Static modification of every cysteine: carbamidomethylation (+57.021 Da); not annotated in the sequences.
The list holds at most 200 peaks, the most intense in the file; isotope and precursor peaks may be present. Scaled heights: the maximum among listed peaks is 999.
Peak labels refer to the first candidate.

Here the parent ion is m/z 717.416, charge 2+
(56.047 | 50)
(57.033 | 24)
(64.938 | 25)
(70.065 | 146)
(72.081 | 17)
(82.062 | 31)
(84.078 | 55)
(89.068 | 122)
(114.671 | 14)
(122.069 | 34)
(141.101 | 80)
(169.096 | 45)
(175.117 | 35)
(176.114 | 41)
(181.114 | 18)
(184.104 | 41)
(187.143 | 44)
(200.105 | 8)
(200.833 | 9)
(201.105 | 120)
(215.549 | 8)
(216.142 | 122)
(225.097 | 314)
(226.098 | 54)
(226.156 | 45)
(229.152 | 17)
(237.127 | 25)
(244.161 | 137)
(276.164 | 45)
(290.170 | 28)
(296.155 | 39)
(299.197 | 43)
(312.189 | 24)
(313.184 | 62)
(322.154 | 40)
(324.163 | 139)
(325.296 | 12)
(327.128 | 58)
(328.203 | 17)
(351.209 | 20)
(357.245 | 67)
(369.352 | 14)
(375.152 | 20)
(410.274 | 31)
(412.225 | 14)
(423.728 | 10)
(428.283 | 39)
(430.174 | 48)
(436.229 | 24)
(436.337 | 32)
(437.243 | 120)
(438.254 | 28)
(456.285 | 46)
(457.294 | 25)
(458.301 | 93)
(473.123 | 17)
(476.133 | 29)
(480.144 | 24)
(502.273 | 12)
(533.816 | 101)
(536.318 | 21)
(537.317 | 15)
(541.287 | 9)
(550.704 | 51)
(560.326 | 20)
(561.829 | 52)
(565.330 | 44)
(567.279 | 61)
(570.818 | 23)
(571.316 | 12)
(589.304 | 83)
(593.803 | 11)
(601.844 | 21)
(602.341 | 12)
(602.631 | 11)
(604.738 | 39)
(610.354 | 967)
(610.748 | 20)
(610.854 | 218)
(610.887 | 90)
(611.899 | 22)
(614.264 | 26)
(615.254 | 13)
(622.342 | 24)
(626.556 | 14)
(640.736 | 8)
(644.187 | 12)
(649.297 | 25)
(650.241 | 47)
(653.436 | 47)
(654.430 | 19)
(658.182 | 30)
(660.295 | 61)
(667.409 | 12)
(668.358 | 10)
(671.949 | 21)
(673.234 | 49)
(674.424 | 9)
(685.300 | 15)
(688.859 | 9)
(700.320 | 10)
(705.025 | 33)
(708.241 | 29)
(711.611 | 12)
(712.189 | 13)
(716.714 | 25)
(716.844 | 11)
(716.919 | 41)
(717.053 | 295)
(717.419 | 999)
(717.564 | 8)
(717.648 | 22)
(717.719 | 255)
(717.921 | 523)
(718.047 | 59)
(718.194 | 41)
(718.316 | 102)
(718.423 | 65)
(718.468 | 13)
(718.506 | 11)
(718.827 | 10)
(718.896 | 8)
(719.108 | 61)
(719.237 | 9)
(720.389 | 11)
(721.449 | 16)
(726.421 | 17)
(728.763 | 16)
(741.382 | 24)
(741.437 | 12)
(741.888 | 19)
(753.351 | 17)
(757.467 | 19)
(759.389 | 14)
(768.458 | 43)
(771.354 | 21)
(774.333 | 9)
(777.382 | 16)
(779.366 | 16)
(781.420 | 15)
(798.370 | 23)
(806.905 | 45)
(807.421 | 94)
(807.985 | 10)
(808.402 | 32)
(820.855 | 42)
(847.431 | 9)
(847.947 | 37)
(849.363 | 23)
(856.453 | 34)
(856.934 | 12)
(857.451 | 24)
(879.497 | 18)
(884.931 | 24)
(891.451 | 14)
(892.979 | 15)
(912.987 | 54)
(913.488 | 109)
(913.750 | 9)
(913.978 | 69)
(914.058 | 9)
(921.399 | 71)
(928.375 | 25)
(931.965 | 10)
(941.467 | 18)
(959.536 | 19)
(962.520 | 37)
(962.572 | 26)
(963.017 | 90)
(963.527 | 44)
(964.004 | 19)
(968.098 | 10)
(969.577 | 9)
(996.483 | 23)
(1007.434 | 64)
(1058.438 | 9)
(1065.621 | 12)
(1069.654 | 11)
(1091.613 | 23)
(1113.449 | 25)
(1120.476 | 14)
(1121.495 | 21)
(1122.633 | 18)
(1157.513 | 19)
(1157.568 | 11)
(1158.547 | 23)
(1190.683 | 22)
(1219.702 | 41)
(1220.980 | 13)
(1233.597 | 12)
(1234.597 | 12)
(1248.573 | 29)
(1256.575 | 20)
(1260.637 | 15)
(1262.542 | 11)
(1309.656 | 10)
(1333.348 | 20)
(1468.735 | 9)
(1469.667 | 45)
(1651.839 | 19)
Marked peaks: y2 at 244.161, y3 at 357.245, y6 at 653.436, y7 at 768.458, y10 at 1065.621, y11 at 1122.633, y11 2+ at 561.829, y12 at 1219.702, y12 2+ at 610.354, b3 at 312.189, b6 at 565.330, b8 at 781.420, b12 at 1190.683, y2-H2O at 226.156, y12-NH3 2+ at 601.844, a2 at 187.143, precursor 2+ at 717.419, int. PAKL at 410.274, int. PGPVTD at 567.279, immonium P at 70.065, immonium V at 72.081, y12-NH3 2+ iso1 at 602.341, y12 2+ iso1 at 610.854
Suggested sequence: TLPGPVTDPAKLPK
Certainty: 90%
Not ruled out: nothing close
Molecular formula: C66H112N16O19 | Calculated monoisotopic mass: 1432.8290 Da | Bond coverage: 8 of 13 | From protein: Glutamine synthetase (L484_001109, W9SNP7) | Measured neutral mass: 1432.817 Da | Order not shown by the fragments: T1-L2, P5-V6, P9-K11, P13-K14

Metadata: Source organism: Morus alba. Recorded for this sample: material: suspension culture cells; extract: total protein, phenol extraction, tryptic digest. Proteins were subjected to digestion with trypsin. Instrument: 6550 iFunnel Q-TOF LC/MS; fragmentation: CID.